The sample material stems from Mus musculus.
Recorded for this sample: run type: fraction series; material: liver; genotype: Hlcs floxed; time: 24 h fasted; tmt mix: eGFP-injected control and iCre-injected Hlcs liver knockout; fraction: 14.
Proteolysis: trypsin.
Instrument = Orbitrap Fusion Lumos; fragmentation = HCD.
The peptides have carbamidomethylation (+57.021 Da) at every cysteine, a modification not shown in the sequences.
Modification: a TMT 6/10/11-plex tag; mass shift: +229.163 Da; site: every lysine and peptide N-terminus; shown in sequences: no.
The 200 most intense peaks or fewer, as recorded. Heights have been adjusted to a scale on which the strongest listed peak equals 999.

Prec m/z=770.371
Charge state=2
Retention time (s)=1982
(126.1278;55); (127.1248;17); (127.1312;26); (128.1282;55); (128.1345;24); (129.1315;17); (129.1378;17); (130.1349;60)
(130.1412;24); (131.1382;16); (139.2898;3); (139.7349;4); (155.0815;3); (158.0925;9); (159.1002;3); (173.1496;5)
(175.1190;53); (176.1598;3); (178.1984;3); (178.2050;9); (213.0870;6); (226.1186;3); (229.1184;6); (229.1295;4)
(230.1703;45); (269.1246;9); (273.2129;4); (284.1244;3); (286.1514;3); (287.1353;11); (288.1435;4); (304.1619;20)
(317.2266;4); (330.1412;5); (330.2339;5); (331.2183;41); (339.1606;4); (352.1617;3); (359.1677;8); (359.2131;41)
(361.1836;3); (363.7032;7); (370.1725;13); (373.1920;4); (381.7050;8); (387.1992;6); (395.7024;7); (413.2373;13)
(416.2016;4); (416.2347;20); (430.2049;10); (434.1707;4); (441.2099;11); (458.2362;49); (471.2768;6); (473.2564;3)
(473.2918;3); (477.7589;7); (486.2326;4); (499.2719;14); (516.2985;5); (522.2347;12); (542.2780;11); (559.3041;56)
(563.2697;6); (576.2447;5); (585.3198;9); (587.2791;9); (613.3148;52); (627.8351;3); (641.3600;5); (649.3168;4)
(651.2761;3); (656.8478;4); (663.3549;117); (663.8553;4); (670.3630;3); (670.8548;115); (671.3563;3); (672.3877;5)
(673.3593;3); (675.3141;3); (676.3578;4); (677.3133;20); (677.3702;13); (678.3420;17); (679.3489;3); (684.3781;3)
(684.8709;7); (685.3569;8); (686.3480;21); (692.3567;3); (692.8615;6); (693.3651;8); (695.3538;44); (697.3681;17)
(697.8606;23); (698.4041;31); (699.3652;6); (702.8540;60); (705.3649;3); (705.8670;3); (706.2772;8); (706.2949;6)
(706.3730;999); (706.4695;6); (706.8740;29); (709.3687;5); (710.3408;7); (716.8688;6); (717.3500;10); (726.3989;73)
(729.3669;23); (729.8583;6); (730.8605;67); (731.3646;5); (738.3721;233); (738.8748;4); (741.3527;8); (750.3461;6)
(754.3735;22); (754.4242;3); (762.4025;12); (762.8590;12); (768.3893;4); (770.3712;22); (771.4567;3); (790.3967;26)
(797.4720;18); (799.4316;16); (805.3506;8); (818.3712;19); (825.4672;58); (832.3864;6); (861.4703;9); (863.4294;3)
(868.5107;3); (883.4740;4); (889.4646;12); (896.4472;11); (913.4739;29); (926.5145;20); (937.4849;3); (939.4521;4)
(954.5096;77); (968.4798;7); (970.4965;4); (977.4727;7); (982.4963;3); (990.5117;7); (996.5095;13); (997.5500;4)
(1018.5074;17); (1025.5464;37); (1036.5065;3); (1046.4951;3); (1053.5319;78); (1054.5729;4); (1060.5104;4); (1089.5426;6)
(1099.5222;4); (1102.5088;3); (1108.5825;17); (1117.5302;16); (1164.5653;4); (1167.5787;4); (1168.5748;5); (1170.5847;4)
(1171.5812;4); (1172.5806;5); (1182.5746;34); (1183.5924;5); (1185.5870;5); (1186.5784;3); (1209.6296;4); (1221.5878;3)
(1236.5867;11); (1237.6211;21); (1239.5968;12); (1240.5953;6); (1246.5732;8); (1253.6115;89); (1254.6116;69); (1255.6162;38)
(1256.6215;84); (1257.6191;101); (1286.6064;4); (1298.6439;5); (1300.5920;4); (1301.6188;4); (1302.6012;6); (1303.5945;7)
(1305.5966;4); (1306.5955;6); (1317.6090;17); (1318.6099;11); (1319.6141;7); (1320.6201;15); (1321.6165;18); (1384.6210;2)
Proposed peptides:
1. EGM[+15.9949]NIVEAM[+15.9949]ER, probability 0.90
Modified residues: oxidation on M3 and oxidation on M9
Chemical formula: C59[13C]4H107N16[15N]O23S2
Calculated monoisotopic mass: 1538.7272 Da
Share of listed intensity explained: 33%
Bonds covered: 10 of 10
Observed mass: 1538.727 Da
Residues whose order the peaks leave open: none
Explained peaks: 175.1190 -> y1 | 304.1619 -> y2 | 522.2347 -> y4 | 651.2761 -> y5 | 750.3461 -> y6 | 863.4294 -> y7 | 977.4727 -> y8 | 359.2131 -> b1 | 416.2347 -> b2 | 563.2697 -> b3 | 677.3133 -> b4 | 790.3967 -> b5 | 889.4646 -> b6 | 1018.5074 -> b7 | 1089.5426 -> b8 | 1236.5867 -> b9 | 158.0925 -> y1-NH3 | 286.1514 -> y2-H2O | 287.1353 -> y2-NH3 | 387.1992 -> y3-CH4SO | 434.1707 -> y3-NH3 | 458.2362 -> y4-CH4SO | 587.2791 -> y5-CH4SO | 686.3480 -> y6-CH4SO | 799.4316 -> y7-CH4SO | 913.4739 -> y8-CH4SO | 1060.5104 -> y9-CH4SO | 1117.5302 -> y10-CH4SO | 499.2719 -> b3-CH4SO | 613.3148 -> b4-CH4SO | 726.3989 -> b5-CH4SO | 825.4672 -> b6-CH4SO | 954.5096 -> b7-CH4SO | 1025.5464 -> b8-CH4SO | 1172.5806 -> b9-CH4SO | 1301.6188 -> b10-CH4SO | 331.2183 -> a1 | 649.3168 -> a4 | 762.4025 -> a5 | 861.4703 -> a6 | 990.5117 -> a7 | 738.3721 -> parent-CH4SO²⁺ | 770.3712 -> parent²⁺ | 230.1703 -> intact tag | 126.1278 -> tag reporter | 127.1248 -> tag reporter | 127.1312 -> tag reporter | 128.1282 -> tag reporter | 128.1345 -> tag reporter | 129.1315 -> tag reporter | 129.1378 -> tag reporter | 130.1349 -> tag reporter | 130.1412 -> tag reporter | 131.1382 -> tag reporter | 738.8748 -> parent-CH4SO²⁺ 13C